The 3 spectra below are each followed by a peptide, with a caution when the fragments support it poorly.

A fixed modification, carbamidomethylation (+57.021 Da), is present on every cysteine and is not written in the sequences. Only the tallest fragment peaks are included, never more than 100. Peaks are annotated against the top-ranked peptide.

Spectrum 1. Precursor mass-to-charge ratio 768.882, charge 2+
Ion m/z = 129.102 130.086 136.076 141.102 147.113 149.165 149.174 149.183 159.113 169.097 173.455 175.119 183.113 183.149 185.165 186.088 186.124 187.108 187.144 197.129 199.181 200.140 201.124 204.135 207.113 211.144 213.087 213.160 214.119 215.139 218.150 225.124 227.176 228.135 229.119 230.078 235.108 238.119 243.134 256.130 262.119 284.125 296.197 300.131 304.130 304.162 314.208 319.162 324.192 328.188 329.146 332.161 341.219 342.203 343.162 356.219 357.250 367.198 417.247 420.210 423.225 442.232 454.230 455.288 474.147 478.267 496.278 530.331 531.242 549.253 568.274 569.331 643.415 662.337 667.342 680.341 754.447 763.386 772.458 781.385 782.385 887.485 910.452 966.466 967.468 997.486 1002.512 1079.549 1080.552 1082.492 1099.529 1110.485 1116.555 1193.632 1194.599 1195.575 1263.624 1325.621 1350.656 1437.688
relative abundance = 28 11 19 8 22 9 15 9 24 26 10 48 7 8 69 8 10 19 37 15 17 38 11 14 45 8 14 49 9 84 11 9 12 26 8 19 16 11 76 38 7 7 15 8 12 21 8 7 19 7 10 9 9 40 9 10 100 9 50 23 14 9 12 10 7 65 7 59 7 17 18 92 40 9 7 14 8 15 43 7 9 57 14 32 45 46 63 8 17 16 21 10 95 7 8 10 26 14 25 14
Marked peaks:
| m/z | ion |
|---|---|
| 175.119 | y1 +R |
| 304.162 | y2 +E |
| 417.247 | y3 +L |
| 530.331 | y4 +I |
| 643.415 | y5 +I |
| 772.458 | y6 +E |
| 887.485 | y7 +D |
| 1002.512 | y8 +D |
| 1116.555 | y9 +N |
| 1263.624 | y10 +F |
| 1350.656 | y11 +S |
| 1437.688 | y12 +S |
| 187.108 | b2 +VS |
| 754.447 | y6-H2O |
| 1099.529 | y9-NH3 |
| 169.097 | b2-H2O |
| 256.130 | b3-H2O |
| 159.113 | a2 |
| 356.219 | int. EII |
| 474.147 | int. NDDE |
Call: VSSFNDDEIILER (high)
Source protein: ABC transporter, substrate-binding protein, family 5 (oppA2, D5RBS0) | Precursor neutral mass: 1535.749 Da | Order not shown by the fragments: none
Apparently also in the isolation window: EIVLLGQNVNSYGK (2+), giving y1 147.113, y2 204.135, b2 243.134, b3 342.203, y3 367.198, y4 454.230, b4 455.288, y5 568.274, y6 667.342, y7 781.385, y9 966.466, y10 1079.549

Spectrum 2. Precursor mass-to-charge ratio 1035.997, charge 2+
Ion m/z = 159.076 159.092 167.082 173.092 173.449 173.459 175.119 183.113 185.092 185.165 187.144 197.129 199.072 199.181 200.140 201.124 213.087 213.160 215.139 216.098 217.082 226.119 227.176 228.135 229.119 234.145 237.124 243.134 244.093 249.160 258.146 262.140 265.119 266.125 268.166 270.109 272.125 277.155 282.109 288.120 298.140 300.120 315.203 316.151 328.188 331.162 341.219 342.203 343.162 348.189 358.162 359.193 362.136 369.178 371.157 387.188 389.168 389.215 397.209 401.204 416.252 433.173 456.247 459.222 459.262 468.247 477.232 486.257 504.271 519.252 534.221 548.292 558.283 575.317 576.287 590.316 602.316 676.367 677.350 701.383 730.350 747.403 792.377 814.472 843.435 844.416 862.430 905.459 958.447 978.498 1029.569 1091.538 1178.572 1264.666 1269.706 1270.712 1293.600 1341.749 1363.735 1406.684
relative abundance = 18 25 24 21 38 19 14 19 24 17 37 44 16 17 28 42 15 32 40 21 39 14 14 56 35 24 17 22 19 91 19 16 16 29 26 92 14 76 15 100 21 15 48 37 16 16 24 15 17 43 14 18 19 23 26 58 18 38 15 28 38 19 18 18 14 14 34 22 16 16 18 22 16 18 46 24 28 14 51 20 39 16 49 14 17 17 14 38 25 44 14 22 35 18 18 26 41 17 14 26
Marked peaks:
| m/z | ion |
|---|---|
| 234.145 | y2 +SK |
| 348.189 | y3 +N |
| 477.232 | y4 +E |
| 590.316 | y5 +L |
| 677.350 | y6 +S |
| 792.377 | y7 +D |
| 905.459 | y8 +L |
| 1091.538 | y9 +W |
| 1178.572 | y10 +S |
| 1293.600 | y11 +D |
| 1406.684 | y12 +L |
| 215.139 | b2 +IT |
| 401.204 | b4 +AD |
| 331.162 | y3-NH3 |
| 459.222 | y4-H2O |
| 197.129 | b2-H2O |
| 268.166 | b3-H2O |
| 187.144 | a2 |
| 270.109 | int. TAD-H2O |
| 288.120 | int. TAD |
| 298.140 | int. LDS-H2O |
| 316.151 | int. LDS |
| 389.168 | int. TADT |
| 159.092 | imm(W) |
Call: ITADTYLDSWLDSLENSK (high)
Source protein: ABC transporter, substrate-binding protein, family 5 (oppA2, D5RBS0) | Precursor neutral mass: 2069.979 Da | Order not shown by the fragments: I1-T2, A3-D4, T5-Y6, S17-K18
Apparently also in the isolation window: YLLNISNEDILNLNLVTGKPMVFEIDK (3+), giving y2 262.140, b2 277.155, y4 504.271, y8 978.498, y11 1264.666, y12 1363.735

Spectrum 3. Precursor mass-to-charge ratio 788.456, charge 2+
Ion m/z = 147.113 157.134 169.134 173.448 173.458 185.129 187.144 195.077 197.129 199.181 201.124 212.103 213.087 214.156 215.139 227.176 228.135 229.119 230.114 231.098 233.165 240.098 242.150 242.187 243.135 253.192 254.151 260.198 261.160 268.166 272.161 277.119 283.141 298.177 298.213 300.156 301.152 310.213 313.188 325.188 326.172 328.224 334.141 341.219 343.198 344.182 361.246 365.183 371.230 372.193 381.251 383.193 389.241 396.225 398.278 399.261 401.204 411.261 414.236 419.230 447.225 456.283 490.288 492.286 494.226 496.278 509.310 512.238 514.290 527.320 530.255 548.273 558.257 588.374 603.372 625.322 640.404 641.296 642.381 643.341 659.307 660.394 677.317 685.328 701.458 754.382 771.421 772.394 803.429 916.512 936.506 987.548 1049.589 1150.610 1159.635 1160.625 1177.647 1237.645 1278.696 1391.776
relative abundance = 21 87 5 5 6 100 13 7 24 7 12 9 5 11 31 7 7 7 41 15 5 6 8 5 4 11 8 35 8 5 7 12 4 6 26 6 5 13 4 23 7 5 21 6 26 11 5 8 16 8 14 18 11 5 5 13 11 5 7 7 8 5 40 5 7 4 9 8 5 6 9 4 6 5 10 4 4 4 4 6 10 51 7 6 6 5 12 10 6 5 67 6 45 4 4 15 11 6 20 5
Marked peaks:
| m/z | ion |
|---|---|
| 147.113 | y1 +K |
| 260.198 | y2 +L |
| 389.241 | y3 +E |
| 490.288 | y4 +T |
| 603.372 | y5 +L |
| 660.394 | y6 +G |
| 936.506 | y8 +FE |
| 1049.589 | y9 +L |
| 1177.647 | y10 +Q |
| 1278.696 | y11 +T |
| 1391.776 | y12 +L |
| 185.129 | b2 +AL |
| 298.213 | b3 +L |
| 399.261 | b4 +T |
| 527.320 | b5 +Q |
| 640.404 | b6 +L |
| 916.512 | b8 +FE |
| 242.187 | y2-H2O |
| 371.230 | y3-H2O |
| 642.381 | y6-H2O |
| 771.421 | y7-H2O |
| 1159.635 | y10-H2O |
| 1160.625 | y10-NH3 |
| 381.251 | b4-H2O |
| 509.310 | b5-H2O |
| 157.134 | a2 |
| 187.144 | int. LT-CO |
| 197.129 | int. LT-H2O |
| 199.181 | int. LL-CO |
| 212.103 | int. TQ-H2O |
| 213.087 | int. TE-H2O |
| 214.156 | int. QL-CO |
| 215.139 | int. LT |
| 227.176 | int. LL |
| 230.114 | int. TQ |
| 231.098 | int. TE |
| 233.165 | int. LF-CO |
| 242.150 | int. QL |
| 243.135 | int. EL |
| 254.151 | int. GLT-H2O |
| 261.160 | int. LF |
| 272.161 | int. GLT |
| 277.119 | int. FE |
| 300.156 | int. EGL |
| 310.213 | int. LLT-H2O |
| 325.188 | int. LTQ-H2O |
| 326.172 | int. LTE-H2O |
| 328.224 | int. LLT |
| 334.141 | int. FEG |
| 343.198 | int. LTQ |
| 344.182 | int. LTE |
| 401.204 | int. EGLT |
| 447.225 | int. LFEG |
| 456.283 | int. LLTQ |
Call: ALLTQLFEGLTELK (medium); or ALLTQIFEGLTELK (very low)
Precursor neutral mass: 1574.897 Da

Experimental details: Organism(s): Fusobacterium nucleatum subsp. nucleatum ATCC 23726. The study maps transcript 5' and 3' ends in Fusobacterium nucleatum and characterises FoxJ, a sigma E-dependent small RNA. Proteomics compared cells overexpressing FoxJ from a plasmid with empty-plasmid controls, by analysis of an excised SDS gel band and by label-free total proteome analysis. Proteolysis was carried out with trypsin. Run on Orbitrap Fusion, fragmented with HCD.